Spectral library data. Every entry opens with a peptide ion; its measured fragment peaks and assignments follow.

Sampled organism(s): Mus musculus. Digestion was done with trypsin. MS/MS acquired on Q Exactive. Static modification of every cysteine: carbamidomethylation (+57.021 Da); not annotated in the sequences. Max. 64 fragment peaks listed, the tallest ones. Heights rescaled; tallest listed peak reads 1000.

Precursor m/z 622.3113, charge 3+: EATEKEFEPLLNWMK
BEGIN PEAKS
(129.103 697) <y1-H2O+>
(130.065 120)
(130.086 148) <y1-NH3+>
(132.081 153)
(147.113 287) <y1+>
(155.082 252)
(159.092 404) <W immonium>
(173.093 410) <a2+>
(175.119 125)
(183.077 235) <b2-H2O+>
(183.150 878) <internal-PL-CO>
(187.087 108)
(195.113 110)
(201.088 218) <b2+>
(211.144 478) <internal-PL>
(216.114 117)
(227.103 117) <internal-EP>
(228.134 237) <internal-LN>
(231.098 104) <internal-TE>
(240.134 296) <internal-EK-H2O>
(244.108 116)
(258.145 150) <internal-EK>
(273.135 127) <internal-NW-CO>
(277.118 122) <internal-EF>
(278.153 315) <y2+>
(284.126 176) <b3-H2O+>
(301.131 258) <internal-NW>
(324.229 107) <internal-PLL>
(351.167 106)
(369.178 166)
(395.155 182)
(405.214 120) <internal-KEF>
(413.167 127) <b4-H2O+>
(414.214 283) <internal-LNW>
(436.187 163)
(438.272 171) <internal-PLLN>
(451.253 505) <y7++>
(464.233 322) <y3+>
(488.239 130) <internal-TEKE>
(501.273 262)
(516.245 126)
(534.258 283) <internal-EKEF>
(541.264 115) <b5-H2O+>
(578.277 567) <y4+>
(579.271 166) <b10-NH3++>
(596.357 113)
(607.320 106)
(624.353 192) <internal-PLLNW>
(635.299 131)
(652.297 348)
(670.307 687) <b6-H2O+>
(688.315 107) <b6+>
(691.361 1000) <y5+>
(703.353 142)
(773.379 112)
(791.400 260)
(799.365 101)
(804.446 485) <y6+>
(817.371 374) <b7-H2O+>
(901.499 901) <y7+>
(904.474 185)
(946.415 239) <b8-H2O+>
(964.421 159) <b8+>
(1001.544 203)
END PEAKS
Assignment confidence: 0.99

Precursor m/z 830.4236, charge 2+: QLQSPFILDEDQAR
BEGIN PEAKS
(120.081 237) <F immonium>
(129.066 76)
(129.102 244)
(136.076 476)
(157.134 153)
(175.119 732) <y1+>
(185.092 139) <internal-SP>
(185.165 229)
(196.144 240)
(197.129 468)
(214.156 576) <a2+>
(216.098 173) <internal-QS>
(224.139 396) <b2-H2O+>
(225.123 219) <b2-NH3+>
(226.118 176)
(229.119 170) <internal-LD>
(231.098 167)
(242.150 168) <b2+>
(244.166 368)
(245.129 161) <internal-PF>
(328.189 188)
(352.199 200) <b3-H2O+>
(353.183 223) <b3-NH3+>
(370.207 257) <b3+>
(374.214 457) <y3+>
(439.231 137) <b4-H2O+>
(440.217 129) <b4-NH3+>
(477.244 148)
(489.244 142) <y4+>
(572.344 145)
(618.283 394) <y5+>
(689.391 159)
(733.308 181) <y6+>
(789.445 164)
(846.396 674) <y7+>
(959.475 205) <y8+>
(1203.595 1000) <y10+>
(1290.636 542) <y11+>
END PEAKS
Assignment confidence: 0.99

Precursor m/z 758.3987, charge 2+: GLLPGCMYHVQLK
BEGIN PEAKS
(110.072 325) <H immonium>
(120.058 92)
(120.081 608)
(129.103 487) <y1-H2O+>
(130.065 142)
(130.086 91) <y1-NH3+>
(133.043 370) <C(cam) immonium>
(136.076 775) <Y immonium>
(143.118 573) <a2+>
(147.113 302) <y1+>
(155.082 194)
(159.091 143)
(171.113 498) <b2+>
(173.130 75)
(175.119 553)
(178.064 72)
(183.114 67)
(183.149 70)
(192.088 269)
(193.096 73)
(201.123 85)
(211.145 67)
(212.104 73)
(213.161 62)
(220.085 183)
(228.134 70)
(237.123 461)
(242.151 130)
(255.146 78)
(260.196 152) <y2+>
(265.119 95)
(272.172 1000)
(286.139 66)
(293.111 63)
(315.111 213) <internal-PGC>
(388.255 93) <y3+>
(458.261 70)
(487.204 90)
(487.322 175) <y4+>
(513.279 170)
(527.744 85)
(528.251 182)
(568.275 169) <y9++>
(577.277 74)
(598.336 61)
(608.800 62)
(609.215 60) <internal-PGCMY>
(616.800 967) <y10++>
(624.380 217) <y5+>
(673.338 163) <y11++>
(678.357 458)
(746.274 380) <internal-PGCMYH>
(763.411 375)
(787.445 156) <y6+>
(789.394 70)
(817.353 82)
(845.333 297)
(918.488 79) <y7+>
(966.429 81)
(973.400 225)
(1054.462 60)
(1086.486 84)
(1135.531 250) <y9+>
(1232.595 507) <y10+>
END PEAKS
Assignment confidence: 0.99